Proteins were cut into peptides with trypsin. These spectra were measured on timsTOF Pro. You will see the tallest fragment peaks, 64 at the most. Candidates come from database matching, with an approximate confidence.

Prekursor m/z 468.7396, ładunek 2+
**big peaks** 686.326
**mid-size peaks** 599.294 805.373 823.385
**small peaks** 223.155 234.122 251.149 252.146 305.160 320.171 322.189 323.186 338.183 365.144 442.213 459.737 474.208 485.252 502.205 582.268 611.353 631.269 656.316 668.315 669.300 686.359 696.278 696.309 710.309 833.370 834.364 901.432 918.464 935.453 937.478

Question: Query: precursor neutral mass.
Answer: Computed: 935.465 Da. Method: (m/z − 1.00728) × 2.

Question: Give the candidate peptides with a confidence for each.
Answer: LHSNYFR 0.99

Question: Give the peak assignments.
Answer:
| m/z | ion |
|---|---|
| 686.326 | y5 |
| 823.385 | y6 |
| 805.373 | y6-H2O |
| 599.294 | y4 |
| 251.149 | b2 |
| 305.160 | y2-NH3 |
| 668.315 | y5-H2O |
| 365.144 | internal-SNY |
| 669.300 | y5-NH3 |
| 485.252 | y3 |
| 582.268 | y4-NH3 |
| 502.205 | internal-HSNY |
| 223.155 | a2 |
| 459.737 | parent-H2O(2+) |
| 322.189 | y2 |
| 338.183 | b3 |
| 320.171 | b3-H2O |

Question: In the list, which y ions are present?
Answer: y2, y3, y4, y5 and y6.

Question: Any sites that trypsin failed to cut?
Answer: No.

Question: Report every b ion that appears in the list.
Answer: b2 and b3.

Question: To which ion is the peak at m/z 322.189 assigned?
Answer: The m/z 322.189 peak is y2, meaning the last 2 residues (FR), charge 1+.